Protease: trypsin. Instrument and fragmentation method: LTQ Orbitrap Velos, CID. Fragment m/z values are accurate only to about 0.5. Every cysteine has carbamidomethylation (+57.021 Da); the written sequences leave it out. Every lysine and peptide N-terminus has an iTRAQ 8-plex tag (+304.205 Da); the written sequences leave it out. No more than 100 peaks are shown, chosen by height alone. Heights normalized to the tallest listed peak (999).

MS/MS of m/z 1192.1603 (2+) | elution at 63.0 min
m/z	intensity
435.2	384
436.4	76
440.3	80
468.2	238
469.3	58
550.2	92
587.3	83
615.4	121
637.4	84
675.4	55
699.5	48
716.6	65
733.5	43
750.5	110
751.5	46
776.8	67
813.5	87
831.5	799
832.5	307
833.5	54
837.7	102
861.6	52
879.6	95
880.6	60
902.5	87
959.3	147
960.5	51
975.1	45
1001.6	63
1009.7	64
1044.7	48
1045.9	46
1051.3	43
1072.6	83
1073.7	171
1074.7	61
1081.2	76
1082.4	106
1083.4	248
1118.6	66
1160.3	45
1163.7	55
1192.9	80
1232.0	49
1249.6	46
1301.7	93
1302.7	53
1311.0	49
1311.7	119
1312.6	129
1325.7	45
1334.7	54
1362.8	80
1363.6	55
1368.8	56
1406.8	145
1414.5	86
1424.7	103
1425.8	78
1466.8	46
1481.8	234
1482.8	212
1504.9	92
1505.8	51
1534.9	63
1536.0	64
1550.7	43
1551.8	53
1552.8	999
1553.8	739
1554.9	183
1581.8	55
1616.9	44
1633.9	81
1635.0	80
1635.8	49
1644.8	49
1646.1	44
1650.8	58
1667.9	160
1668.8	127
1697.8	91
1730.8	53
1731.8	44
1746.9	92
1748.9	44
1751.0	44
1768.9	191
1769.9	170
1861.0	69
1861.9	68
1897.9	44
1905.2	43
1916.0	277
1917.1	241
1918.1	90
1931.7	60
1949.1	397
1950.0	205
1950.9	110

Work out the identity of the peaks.
435.2 -> y3, 550.2 -> y4, 637.4 -> y5, 750.5 -> y6, 879.6 -> y7, 1311.7 -> y8, 1481.8 -> y10, 1552.8 -> y11, 1667.9 -> y12, 1768.9 -> y13, 1916.0 -> y14, 468.2 -> b1, 615.4 -> b2, 831.5 -> b4, 902.5 -> b5, 959.3 -> b6, 1072.6 -> b7, 1504.9 -> b8, 1633.9 -> b9, 1746.9 -> b10, 1949.1 -> b12, 1406.8 -> y9-H2O, 1534.9 -> y11-H2O, 1650.8 -> y12-NH3, 1751.0 -> y13-H2O, 813.5 -> b4-H2O, 1616.9 -> b9-NH3, 440.3 -> a1, 587.3 -> a2, 436.4 -> y3+i, 469.3 -> b1+i, 751.5 -> y6+i, 832.5 -> b4+i, 880.6 -> y7+i, 960.5 -> b6+i, 1482.8 -> y10+i, 1505.8 -> b8+i, 1536.0 -> y11-H2O+i, 1553.8 -> y11+i, 1635.0 -> b9+i, 1668.8 -> y12+i, 1769.9 -> y13+i, 1917.1 -> y14+i, 1950.0 -> b12+i

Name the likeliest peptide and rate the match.
YFTDAGLKELSDFLR
Confidence in the match: 99%

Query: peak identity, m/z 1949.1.
That peak, m/z 1949.1, is b12: the first 12 residues (YFTDAGLKELSD), charge 1+.